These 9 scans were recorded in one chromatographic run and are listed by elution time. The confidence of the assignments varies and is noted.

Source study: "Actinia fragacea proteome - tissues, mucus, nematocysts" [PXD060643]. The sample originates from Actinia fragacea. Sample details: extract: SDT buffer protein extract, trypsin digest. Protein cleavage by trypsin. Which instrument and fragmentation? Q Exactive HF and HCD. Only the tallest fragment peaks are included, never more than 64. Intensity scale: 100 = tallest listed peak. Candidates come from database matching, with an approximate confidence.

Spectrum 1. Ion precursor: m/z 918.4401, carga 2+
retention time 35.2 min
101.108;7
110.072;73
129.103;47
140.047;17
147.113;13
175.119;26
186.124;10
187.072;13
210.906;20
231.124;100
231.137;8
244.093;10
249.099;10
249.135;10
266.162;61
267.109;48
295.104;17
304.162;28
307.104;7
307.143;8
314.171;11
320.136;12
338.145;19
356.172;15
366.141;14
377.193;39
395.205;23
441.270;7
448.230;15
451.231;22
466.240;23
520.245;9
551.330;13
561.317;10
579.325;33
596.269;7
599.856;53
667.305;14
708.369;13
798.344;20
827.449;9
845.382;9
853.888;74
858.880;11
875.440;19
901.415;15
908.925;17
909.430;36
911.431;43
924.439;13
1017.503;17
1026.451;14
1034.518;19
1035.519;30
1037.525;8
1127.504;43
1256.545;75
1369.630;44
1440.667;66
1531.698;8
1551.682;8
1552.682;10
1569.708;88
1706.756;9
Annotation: y_13 = 1569.708, y_10 = 1256.545, y_14++ = 853.888, imm. H = 110.072, y_12 = 1440.667, b_2 = 266.162, int HE = 267.109, y_11 = 1369.630, y_9 = 1127.504, y_7 = 911.431, b_3-H2O = 377.193, precursor-NH3++ = 909.430, b_5 = 579.325, y_2 = 304.162, y_1 = 175.119, b_3 = 395.205, b_4 = 466.240, int HEAI = 451.231, y_6 = 798.344, int HEA = 338.145, precursor-H2O++ = 908.925, b_4-H2O = 448.230, y_8 = 1026.451, y_5 = 667.305, b_6 = 708.369, b_8 = 924.439, a_5 = 551.330, int HEA-H2O = 320.136, int EAI = 314.171, b_2-NH3 = 249.135, b_5-H2O = 561.317, y_13-NH3 = 1552.682, int HE-H2O = 249.099, y_14 = 1706.756, y_14-NH3++ = 845.382, b_9 = 1037.525, b_13 = 1531.698, a_1 = 101.108, y_4 = 596.269
Plausible peptides:
#1 KHEAIETDIMAYEER as its M+1 isotope, 0.99
Chemical formula: C78H123N21O28S
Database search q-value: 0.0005
Measured neutral mass: 1834.866 Da (M+1 peak)

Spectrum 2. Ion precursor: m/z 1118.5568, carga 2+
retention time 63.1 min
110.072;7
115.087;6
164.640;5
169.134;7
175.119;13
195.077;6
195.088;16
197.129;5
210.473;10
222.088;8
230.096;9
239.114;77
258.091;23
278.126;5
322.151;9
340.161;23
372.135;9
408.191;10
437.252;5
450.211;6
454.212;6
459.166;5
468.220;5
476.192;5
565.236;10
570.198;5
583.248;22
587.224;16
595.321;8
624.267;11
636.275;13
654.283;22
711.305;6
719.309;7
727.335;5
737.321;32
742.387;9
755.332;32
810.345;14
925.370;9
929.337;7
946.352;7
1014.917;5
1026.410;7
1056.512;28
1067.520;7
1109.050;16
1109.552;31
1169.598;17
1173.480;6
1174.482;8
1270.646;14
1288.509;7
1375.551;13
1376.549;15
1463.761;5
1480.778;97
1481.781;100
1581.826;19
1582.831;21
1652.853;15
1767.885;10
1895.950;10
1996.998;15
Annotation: y_13 isotope = 1481.781, y_13 = 1480.778, b_2 = 239.114, b_7-H2O = 737.321, b_7 = 755.332, precursor-NH3++ = 1109.552, y_9 = 1056.512, b_3 = 340.161, b_5 = 583.248, b_6 = 654.283, y_14 isotope = 1582.831, y_14 = 1581.826, y_10 = 1169.598, precursor-H2O++ = 1109.050, y_18 = 1996.998, y_15 = 1652.853, y_11 = 1270.646, y_1 = 175.119, b_6-H2O = 636.275, y_17 = 1895.950, y_16 = 1767.885, b_5-H2O = 565.236, b_3-H2O = 322.151, y_6 = 742.387, y_5 = 595.321, imm. H = 110.072, b_4-H2O = 450.211, b_4 = 468.220, y_13-NH3 = 1463.761, a_7 = 727.335, y_3 = 437.252
Plausible peptides:
#1 THTQDATPLTLGQEFSAYVR as its M+1 isotope, 0.99
Chemical formula: C98H151N27O33
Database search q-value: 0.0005
Measured neutral mass: 2235.099 Da (M+1 peak)

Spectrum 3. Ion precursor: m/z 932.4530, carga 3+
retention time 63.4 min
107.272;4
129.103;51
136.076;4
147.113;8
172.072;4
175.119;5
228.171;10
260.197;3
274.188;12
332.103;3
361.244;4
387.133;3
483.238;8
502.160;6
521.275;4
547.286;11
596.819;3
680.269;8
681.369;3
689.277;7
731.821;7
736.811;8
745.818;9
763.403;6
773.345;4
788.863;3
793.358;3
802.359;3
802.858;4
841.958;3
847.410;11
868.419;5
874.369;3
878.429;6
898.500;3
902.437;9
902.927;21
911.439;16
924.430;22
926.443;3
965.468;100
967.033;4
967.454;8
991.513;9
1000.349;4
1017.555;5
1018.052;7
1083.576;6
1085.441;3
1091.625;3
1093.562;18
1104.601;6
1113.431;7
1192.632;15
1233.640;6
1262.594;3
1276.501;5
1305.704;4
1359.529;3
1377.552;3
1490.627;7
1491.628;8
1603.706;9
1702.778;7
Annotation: y_8 = 965.468, y_9 = 1093.562, y_10 = 1192.632, y_2 = 274.188, y_9++ = 547.286, int VK = 228.171, b_12++ = 745.818, b_13 = 1603.706, b_12-H2O++ = 736.811, b_12 isotope = 1491.628, b_11-H2O++ = 680.269, y_8++ = 483.238, y_17++ isotope = 1018.052, b_12 = 1490.627, b_14 = 1702.778, b_11++ = 689.277, b_9 = 1113.431, b_4 = 502.160, y_17++ = 1017.555, y_1 = 175.119, y_7 = 868.419, b_10 = 1276.501, y_16++ = 967.033, imm. Y = 136.076, b_8 = 1000.349, y_11 = 1305.704, b_13++ isotope = 802.858, b_3 = 387.133, b_11 = 1377.552, y_14++ = 841.958, y_15++ = 898.500, y_10++ = 596.819, b_13-H2O++ = 793.358, precursor-H2O+++ = 926.443, b_11-H2O = 1359.529, b_13++ = 802.359, a_9 = 1085.441
Plausible peptides:
#1 C[+39.9949]KDDEMTHLYTLIVKPSNTYEVR, 0.70
Measured neutral mass: 2794.337 Da

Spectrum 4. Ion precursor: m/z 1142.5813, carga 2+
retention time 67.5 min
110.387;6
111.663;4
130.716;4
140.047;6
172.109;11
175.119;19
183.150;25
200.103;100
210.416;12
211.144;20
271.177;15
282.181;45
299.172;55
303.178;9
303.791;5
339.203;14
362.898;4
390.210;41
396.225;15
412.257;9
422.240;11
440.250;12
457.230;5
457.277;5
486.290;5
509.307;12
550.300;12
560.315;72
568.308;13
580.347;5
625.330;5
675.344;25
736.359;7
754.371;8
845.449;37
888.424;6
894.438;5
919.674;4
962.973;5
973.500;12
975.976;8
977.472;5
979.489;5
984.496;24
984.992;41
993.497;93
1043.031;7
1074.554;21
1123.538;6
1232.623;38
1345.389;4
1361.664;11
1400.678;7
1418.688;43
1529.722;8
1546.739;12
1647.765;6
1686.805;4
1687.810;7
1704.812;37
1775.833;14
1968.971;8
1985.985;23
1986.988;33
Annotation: b_2 = 200.103, y_20++ = 993.497, y_5 = 560.315, b_3 = 299.172, int PLA = 282.181, y_14 = 1418.688, y_3 = 390.210, y_20-NH3++ = 984.992, y_12 = 1232.623, y_17 = 1704.812, y_8 = 845.449, y_20 isotope = 1986.988, y_6 = 675.344, int PL-CO = 183.150, y_20-H2O++ = 984.496, y_20 = 1985.985, y_10 = 1074.554, int PL = 211.144, y_1 = 175.119, b_4 = 396.225, a_3 = 271.177, y_18 = 1775.833, int PLAG = 339.203, int PLAGTQ = 568.308, y_15 = 1546.739, b_5 = 509.307, int PLAGT = 440.250, y_9 = 973.500, a_2 = 172.109, y_13 = 1361.664, y_2 = 303.178, y_20-NH3 = 1968.971, y_15-NH3 = 1529.722, y_21++ = 1043.031, y_14-H2O = 1400.678, y_17-H2O isotope = 1687.810, y_18++ = 888.424, b_6 = 580.347, y_17-H2O = 1686.805
Plausible peptides:
#1 [+43.0058]-GVVPLAGTQGEGTTQGLDGLSQR, 0.90
Chemical formula: C94H158N30O36
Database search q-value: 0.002
Measured neutral mass: 2283.148 Da

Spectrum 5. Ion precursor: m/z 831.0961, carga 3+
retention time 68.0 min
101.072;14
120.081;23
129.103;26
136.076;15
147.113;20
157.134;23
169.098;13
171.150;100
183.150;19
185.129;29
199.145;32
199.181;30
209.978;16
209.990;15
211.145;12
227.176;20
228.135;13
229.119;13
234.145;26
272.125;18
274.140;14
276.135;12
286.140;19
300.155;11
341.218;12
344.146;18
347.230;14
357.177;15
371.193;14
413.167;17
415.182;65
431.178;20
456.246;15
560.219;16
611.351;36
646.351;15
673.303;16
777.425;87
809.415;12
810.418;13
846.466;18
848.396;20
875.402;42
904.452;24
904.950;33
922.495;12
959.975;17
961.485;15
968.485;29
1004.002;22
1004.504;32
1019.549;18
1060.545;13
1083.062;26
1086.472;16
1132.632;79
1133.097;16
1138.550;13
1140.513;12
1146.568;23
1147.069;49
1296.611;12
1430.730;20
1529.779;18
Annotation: a_2 = 171.150, y_20++ isotope = 1147.069, y_15++ isotope = 904.950, y_17++ isotope = 1004.504, b_2 = 199.145, y_16++ = 968.485, y_2 = 234.145, y_1-H2O = 129.103, y_15++ = 904.452, imm. F = 120.081, y_20++ = 1146.568, y_17++ = 1004.002, y_12 = 1430.730, y_1 = 147.113, int GDL = 286.140, b_14 = 1529.779, int VGD = 272.125, y_7 = 846.466, y_16-NH3++ = 959.975, int GDLA = 357.177, b_9 = 961.485, y_3 = 347.230, b_4 = 371.193, imm. Q = 101.072, b_10 = 1060.545, int DLA = 300.155
Plausible peptides:
#1 VVGDLAQFMVQNNLDERDVLSK as its M+1 isotope, 0.99
Chemical formula: C107H176N30O36S
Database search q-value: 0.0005
Measured neutral mass: 2490.266 Da (M+1 peak)

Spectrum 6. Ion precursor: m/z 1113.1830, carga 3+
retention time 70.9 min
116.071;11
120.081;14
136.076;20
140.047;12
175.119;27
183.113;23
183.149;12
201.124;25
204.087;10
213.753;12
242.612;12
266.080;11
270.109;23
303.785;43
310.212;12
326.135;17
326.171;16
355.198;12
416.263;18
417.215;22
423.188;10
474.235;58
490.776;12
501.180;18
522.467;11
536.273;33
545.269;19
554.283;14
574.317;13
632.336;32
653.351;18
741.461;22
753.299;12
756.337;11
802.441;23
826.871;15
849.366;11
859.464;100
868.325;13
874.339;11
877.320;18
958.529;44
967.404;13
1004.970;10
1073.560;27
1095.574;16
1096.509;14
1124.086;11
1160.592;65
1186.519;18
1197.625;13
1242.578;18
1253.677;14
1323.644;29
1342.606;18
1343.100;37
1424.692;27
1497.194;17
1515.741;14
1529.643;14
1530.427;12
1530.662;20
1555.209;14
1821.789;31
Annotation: y_8 = 859.464, y_11 = 1160.592, y_9 = 958.529, y_24++ isotope = 1343.100, b_5-H2O = 536.273, y_5 = 632.336, y_12 = 1323.644, y_13 = 1424.692, y_1 = 175.119, y_10 = 1073.560, a_2 = 201.124, int DPG = 270.109, y_7 = 802.441, imm. Y = 136.076, y_24++ = 1342.606, b_6 = 653.351, y_3 = 416.263, b_3-H2O = 326.135, y_27++ = 1497.194, int DPL = 326.171, b_5 = 554.283, int PLV = 310.212, b_4-H2O = 423.188
Plausible peptides:
#1 EVDPLVYN[+0.9840]MSHEDPGDITYSDVGGLSEQIR as its M+1 isotope, 0.90
Chemical formula: C143H218N36O54S
Measured neutral mass: 3336.527 Da (M+1 peak)

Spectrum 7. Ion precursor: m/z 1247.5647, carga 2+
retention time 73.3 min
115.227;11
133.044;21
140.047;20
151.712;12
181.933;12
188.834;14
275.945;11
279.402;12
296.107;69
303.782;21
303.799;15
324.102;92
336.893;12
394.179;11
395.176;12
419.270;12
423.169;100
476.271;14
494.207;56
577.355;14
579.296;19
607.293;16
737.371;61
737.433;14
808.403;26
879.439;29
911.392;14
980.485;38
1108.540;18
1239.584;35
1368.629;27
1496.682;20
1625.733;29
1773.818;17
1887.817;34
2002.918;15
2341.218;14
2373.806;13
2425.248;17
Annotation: b_3 = 423.169, b_2 = 324.102, a_2 = 296.107, y_7 = 737.371, b_4 = 494.207, y_10 = 980.485, y_12 = 1239.584, y_17 = 1887.817, y_9 = 879.439, y_15 = 1625.733, y_13 = 1368.629, y_8 = 808.403, a_1 = 133.044, y_14 = 1496.682, a_5 = 579.296, y_11 = 1108.540, b_5 = 607.293, y_4 = 476.271, a_3 = 395.176
Plausible peptides:
#1 C[+57.0215]YVALDFEQEMQTAASSSSLEK, 0.99
Chemical formula: C105H164N26O40S2
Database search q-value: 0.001
Measured neutral mass: 2493.115 Da
Termini: one end was not made by the enzyme

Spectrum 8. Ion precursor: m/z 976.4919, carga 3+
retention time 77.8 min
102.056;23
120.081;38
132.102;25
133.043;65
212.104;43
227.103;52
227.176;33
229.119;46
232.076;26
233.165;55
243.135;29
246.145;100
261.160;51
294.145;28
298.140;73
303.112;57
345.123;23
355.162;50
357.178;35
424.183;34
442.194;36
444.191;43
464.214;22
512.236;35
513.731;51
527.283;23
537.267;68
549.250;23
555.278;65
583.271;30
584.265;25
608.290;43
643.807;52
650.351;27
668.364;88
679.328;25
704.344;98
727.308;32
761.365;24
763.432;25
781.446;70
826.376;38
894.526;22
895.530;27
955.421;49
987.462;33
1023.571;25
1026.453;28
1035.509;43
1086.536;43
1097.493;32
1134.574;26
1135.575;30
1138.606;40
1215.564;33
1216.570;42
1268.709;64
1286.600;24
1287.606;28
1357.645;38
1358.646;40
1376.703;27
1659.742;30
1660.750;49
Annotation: y_2 = 246.145, b_6 = 704.344, int APE = 298.140, int PEAGSI = 555.278, imm. C(cam) = 133.043, y_12 = 1268.709, int AAC[+57.0215] = 303.112, a_2 = 233.165, b_2 = 261.160, int PEAG = 355.162, b_16 isotope = 1660.750, y_2-NH3 = 229.119, int PSC[+57.0215]V = 444.191, b_10 = 1086.536, b_11 isotope = 1216.570, b_13 isotope = 1358.646, b_13 = 1357.645, imm. F = 120.081, int PEAGS = 442.194, y_3-H2O = 357.178, b_11 = 1215.564, b_9 = 987.462, b_16 = 1659.742, b_12 isotope = 1287.606, y_1 = 132.102, b_7 = 761.365, b_12 = 1286.600, imm. E = 102.056, int PSC[+57.0215] = 345.123
Plausible peptides:
#1 FLPSC[+57.0215]VGPEVEAAC[+57.0215]AAPEAGSIILLENL, 0.90
Chemical formula: C129H207N31O42S2
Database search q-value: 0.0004
Measured neutral mass: 2926.454 Da
Termini: one end was not made by the enzyme

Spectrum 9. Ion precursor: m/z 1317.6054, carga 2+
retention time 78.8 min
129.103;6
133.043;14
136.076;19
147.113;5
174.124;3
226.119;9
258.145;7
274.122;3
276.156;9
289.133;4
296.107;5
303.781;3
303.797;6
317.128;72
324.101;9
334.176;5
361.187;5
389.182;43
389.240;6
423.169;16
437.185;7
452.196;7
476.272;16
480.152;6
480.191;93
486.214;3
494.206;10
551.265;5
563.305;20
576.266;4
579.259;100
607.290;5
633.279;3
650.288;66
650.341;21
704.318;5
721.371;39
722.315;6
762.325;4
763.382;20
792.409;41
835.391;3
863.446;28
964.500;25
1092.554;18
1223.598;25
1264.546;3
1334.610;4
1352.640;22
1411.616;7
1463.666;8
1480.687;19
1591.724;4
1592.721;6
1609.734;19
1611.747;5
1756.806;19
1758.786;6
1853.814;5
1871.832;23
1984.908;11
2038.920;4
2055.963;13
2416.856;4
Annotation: b_4 = 579.259, b_3 = 480.191, b_2 = 317.128, y_8 = 792.409, y_7 = 721.371, y_9 = 863.446, y_10 = 964.500, y_12 = 1223.598, y_17 = 1871.832, y_13 = 1352.640, y_6 = 650.341, y_5 = 563.305, b_6 = 763.382, y_14 = 1480.687, y_15 = 1609.734, y_16 = 1756.806, imm. Y = 136.076, y_11 = 1092.554, int C[+57.0215]YV = 423.169, y_4 = 476.272, imm. C(cam) = 133.043, y_19 = 2055.963, int C[+57.0215]YVA = 494.206, int C[+57.0215]Y = 324.101, y_2 = 276.156, y_14-NH3 = 1463.666, y_2-H2O = 258.145, a_3 = 452.196, b_11 = 1411.616, y_3 = 389.240, a_1 = 129.103, y_15-NH3 = 1592.721, y_17-H2O = 1853.814, int C[+57.0215]Y-CO = 296.107, a_4 = 551.265, y_1 = 147.113, int YVA = 334.176, y_15-H2O = 1591.724, a_2 = 289.133, y_19-NH3 = 2038.920
Plausible peptides:
#1 [+43.0058]-LC[+57.0215]YVALDFEQEMQTAAASSSLEK, 0.90
Chemical formula: C112H176N28O41S2
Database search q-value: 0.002
Measured neutral mass: 2633.196 Da